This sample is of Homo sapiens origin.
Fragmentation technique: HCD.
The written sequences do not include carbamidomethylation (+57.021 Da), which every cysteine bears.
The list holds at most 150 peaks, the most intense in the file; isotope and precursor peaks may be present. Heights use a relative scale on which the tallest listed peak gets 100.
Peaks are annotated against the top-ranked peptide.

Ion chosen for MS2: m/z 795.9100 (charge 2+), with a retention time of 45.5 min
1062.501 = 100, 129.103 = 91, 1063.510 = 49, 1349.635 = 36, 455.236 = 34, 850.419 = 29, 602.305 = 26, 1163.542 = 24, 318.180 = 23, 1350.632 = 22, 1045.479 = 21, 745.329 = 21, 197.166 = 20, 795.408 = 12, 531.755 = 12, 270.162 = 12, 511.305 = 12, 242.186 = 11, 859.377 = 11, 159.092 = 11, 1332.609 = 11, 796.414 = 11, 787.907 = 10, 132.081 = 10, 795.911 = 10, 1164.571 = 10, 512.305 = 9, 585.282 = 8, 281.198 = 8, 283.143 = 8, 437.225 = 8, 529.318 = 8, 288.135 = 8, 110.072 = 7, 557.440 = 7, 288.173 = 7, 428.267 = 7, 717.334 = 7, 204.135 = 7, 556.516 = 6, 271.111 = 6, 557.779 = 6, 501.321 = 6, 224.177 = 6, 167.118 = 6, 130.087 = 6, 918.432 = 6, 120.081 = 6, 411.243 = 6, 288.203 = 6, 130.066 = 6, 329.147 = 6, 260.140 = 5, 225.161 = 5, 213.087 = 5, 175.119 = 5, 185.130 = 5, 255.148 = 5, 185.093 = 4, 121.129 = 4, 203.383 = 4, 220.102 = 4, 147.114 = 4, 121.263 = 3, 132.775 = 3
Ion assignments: 147.11 [y1], 204.14 [y2], 318.18 [y3], 455.24 [y4], 602.31 [y5], 850.42 [y7], 1062.50 [y9], 531.76 [y9^2], 1163.54 [y10], 1349.64 [y11], 242.19 [b2], 428.27 [b3], 529.32 [b4], 129.10 [y1-H2O], 130.09 [y1-NH3], 437.23 [y4-H2O], 585.28 [y5-NH3], 1045.48 [y9-NH3], 1332.61 [y11-NH3], 224.18 [b2-H2O], 225.16 [b2-NH3], 411.24 [b3-NH3], 511.31 [b4-H2O], 501.32 [a4], 795.91 [p^2], 185.09 [internal PD-CO], 213.09 [internal PD], 260.14 [internal WT-CO], 288.14 [internal WT], 745.33 [internal PDTFFH], 110.07 [immonium H], 120.08 [immonium F], 159.09 [immonium W], 796.41 [p^2 iso1], 1063.51 [y9 iso1], 1350.63 [y11 iso1]
Ranking: {"KIWTPDTFFHNGK": 0.99}
Intensity explained: 76% | Bonds covered: 9 of 12 | Observed mass: 1589.805 Da | Residues whose order the peaks leave open: K1-I2, P5-D6, T7-F8